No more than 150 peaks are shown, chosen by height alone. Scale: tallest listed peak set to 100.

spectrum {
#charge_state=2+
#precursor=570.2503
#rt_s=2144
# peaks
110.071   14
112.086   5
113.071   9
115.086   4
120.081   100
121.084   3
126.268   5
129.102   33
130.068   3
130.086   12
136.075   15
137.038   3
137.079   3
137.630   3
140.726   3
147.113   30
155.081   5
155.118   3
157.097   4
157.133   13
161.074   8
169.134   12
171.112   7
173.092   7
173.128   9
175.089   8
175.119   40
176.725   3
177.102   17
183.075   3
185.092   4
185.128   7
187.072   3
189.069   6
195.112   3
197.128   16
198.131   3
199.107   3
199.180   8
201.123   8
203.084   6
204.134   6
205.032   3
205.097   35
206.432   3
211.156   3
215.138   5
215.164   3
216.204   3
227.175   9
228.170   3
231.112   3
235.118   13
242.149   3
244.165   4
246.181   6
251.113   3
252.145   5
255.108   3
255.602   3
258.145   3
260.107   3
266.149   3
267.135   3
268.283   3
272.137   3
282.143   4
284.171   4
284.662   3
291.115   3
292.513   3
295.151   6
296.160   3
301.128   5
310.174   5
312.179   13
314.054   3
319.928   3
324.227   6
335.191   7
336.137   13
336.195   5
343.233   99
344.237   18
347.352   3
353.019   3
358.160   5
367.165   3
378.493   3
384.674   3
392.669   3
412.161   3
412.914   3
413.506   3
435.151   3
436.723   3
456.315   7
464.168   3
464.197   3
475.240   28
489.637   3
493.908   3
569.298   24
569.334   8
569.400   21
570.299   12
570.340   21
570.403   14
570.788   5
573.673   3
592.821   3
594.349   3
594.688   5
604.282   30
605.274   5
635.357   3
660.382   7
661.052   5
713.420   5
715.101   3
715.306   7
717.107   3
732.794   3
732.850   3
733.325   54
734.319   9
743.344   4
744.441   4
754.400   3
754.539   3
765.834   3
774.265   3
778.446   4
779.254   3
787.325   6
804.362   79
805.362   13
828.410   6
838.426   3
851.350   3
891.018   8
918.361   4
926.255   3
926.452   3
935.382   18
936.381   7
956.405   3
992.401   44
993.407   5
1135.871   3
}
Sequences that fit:
1) FGMAEEYHR, probability 0.99
Mods: none | Molecular formula: C50H70N14O15S | Backbone bonds with an ion: 7 of 8 | Taxon: Homo sapiens | Stretches of unproven order: F1-G2
Explained peaks:
120.081: imm(F)
804.362: y(6)
733.325: y(5)
175.119: y(1)
205.097: b(2)
604.282: y(4)
475.240: y(3)
177.102: a(2)
136.075: imm(Y)
110.071: imm(H)
312.179: y(2)
805.362: y(6) iso1
336.137: b(3)
161.074: int. GM-CO
175.089: int. MA-CO
295.151: y(2)-NH3
203.084: int. MA
189.069: int. GM
358.160: y(5)-H2O++
301.128: int. YH
112.086: imm(R-NH3)
367.165: y(5)++
121.084: imm(F) iso1
260.107: int. GMA
137.079: imm(Y) iso1

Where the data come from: organism=Homo sapiens. The fragments were produced by HCD.